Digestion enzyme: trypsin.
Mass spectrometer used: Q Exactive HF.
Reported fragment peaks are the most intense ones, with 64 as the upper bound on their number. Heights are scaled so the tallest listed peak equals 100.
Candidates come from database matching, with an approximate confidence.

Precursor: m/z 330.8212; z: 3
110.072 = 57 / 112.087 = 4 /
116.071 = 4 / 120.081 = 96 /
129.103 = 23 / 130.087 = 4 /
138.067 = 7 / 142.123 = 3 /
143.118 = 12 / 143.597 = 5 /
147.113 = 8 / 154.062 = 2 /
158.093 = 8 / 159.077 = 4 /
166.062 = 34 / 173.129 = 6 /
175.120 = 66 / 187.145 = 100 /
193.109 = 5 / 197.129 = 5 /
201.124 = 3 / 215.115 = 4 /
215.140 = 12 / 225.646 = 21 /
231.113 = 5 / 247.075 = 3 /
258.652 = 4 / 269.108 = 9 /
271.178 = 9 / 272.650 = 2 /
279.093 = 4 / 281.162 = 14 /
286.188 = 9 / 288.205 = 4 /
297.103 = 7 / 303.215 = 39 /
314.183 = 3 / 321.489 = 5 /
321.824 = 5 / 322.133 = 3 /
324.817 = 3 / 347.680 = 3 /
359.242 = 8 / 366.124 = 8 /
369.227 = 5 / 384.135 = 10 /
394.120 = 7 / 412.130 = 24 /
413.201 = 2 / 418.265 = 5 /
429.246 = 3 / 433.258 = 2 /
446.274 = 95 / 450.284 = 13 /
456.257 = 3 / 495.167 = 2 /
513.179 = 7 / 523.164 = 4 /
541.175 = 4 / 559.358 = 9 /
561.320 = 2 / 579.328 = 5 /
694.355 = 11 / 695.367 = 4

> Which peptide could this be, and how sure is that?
{"(fo)-HMDEFKR": "fairly confident"}

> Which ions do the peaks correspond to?
mz,ion
110.072,immonium H
112.087,immonium R-NH3
120.081,immonium F
138.067,a1
143.597,y2-NH3 2+
158.093,y1-NH3
166.062,b1
175.120,y1
225.646,y3 2+
247.075,internal-MD
269.108,a2
279.093,b2-H2O
281.162,y4-H2O 2+
286.188,y2-NH3
297.103,b2
303.215,y2
324.817,p-H2O 3+
347.680,y5 2+
384.135,a3
394.120,b3-H2O
412.130,b3
413.201,y6 2+
433.258,y3-NH3
450.284,y3
513.179,a4
523.164,b4-H2O
541.175,b4
561.320,y4-H2O
579.328,y4
694.355,y5

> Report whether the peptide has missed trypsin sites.
1, located after K6.

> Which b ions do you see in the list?
b1, b2, b3 and b4.

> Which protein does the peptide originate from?
Laminin subunit gamma-2 (LAMC2, Q13753), residues 888 to 894.